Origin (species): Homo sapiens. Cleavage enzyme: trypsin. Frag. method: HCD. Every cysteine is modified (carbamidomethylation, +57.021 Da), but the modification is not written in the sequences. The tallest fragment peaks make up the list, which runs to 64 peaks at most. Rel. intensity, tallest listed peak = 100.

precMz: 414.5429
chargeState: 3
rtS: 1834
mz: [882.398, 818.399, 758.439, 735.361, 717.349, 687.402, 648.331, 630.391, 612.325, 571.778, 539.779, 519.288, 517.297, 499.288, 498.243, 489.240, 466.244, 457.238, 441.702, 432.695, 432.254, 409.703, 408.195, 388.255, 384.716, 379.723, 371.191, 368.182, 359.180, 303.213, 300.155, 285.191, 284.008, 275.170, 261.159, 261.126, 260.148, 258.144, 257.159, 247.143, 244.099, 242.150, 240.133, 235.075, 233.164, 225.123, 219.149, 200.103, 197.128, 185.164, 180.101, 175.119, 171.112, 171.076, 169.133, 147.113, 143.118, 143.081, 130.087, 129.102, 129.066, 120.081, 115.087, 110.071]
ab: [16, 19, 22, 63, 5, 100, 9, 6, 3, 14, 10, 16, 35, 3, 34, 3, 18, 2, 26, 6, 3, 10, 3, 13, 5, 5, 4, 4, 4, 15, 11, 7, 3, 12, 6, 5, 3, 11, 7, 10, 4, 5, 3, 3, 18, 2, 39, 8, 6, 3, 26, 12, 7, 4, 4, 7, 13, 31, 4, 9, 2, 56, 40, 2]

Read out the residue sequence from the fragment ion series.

Precursor m/z = 414.5429, charge = 3+, neutral mass = 1240.607 Da.

With water plus a proton (19.018) as the starting point, the y ladder from the C-terminus reads:
y1 175.119: +156.101 = R
y2 303.213: +128.094 = K
y3 432.254: +129.041 = E
y4 519.288: +87.034 = S
y5 648.331: +129.043 = E
y6 735.361: +87.030 = S
y7 882.398: +147.037 = M(+15.99)
Remaining mass between the last y ion and MH+: 359.22 = a gap (residues unknown)

What the steps support is (359.22 Da)M(ox)SESEKR; they leave the rest open.

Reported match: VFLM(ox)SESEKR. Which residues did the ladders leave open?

359.22: VFL, 359.221 by calculation
Peptide mass: 1240.612 Da (calculated).

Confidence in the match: high
Annotation: 175.119 y1, 303.213 y2, 432.254 y3, 519.288 y4, 260.148 y4^2+, 648.331 y5, 735.361 y6, 368.182 y6^2+, 882.398 y7, 441.702 y7^2+, 498.243 y8^2+, 571.778 y9^2+, 247.143 b2, 717.349 y6-H2O, 359.180 y6-H2O^2+, 818.399 y7-CH4SO, 409.703 y7-CH4SO^2+, 432.695 y7-H2O^2+, 466.244 y8-CH4SO^2+, 489.240 y8-H2O^2+, 539.779 y9-CH4SO^2+, 219.149 a2, 408.195 internal-FLM(ox), 120.081 imm(F)